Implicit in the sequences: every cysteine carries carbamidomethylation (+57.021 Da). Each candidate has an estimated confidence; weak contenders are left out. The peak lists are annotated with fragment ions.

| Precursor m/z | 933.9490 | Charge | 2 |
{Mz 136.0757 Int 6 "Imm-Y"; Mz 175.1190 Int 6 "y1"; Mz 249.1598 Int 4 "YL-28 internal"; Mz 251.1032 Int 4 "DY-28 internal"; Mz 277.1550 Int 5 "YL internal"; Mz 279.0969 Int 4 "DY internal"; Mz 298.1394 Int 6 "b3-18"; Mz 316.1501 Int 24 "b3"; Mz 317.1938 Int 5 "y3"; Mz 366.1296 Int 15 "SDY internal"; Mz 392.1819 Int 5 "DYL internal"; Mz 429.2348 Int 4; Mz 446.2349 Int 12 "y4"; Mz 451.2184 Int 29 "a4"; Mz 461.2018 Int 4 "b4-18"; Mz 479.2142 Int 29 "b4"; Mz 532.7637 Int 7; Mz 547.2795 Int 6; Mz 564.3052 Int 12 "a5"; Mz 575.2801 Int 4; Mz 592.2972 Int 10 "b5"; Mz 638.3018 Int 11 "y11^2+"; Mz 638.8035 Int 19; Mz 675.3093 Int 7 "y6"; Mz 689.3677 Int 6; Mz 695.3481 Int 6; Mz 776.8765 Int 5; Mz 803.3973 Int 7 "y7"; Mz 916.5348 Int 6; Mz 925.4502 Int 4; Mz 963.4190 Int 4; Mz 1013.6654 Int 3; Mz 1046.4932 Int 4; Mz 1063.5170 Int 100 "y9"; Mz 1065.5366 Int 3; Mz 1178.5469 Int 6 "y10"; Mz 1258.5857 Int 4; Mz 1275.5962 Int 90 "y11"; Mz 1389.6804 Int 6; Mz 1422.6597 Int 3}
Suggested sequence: LSDYLPDPYKNDEAAR
Match confidence: almost certain, 99%
Modified residues: none; Elemental formula: C82H123N21O29; Precursor error: +2.1 ppm; Matched intensity: 81%; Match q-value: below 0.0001; From protein: quinol--cytochrome-c reductase (SMACR_08476, A0A8S8ZGR1); Location: 160-175; Precursor neutral mass: 1865.883 Da; Order not shown by the fragments: L1-D3, P8-Y9, N11-D12

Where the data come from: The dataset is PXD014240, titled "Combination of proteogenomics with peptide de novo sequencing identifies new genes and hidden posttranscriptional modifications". Organism of origin: Sordaria macrospora. Conditions of this sample: strain: R19027 (wild type); genotype: wild type; genome: PRJNA391581; material: mycelium; time: 7 days; medium: BMM liquid medium; method: trypsin digestion, pH 8. Cleavage enzyme: trypsin.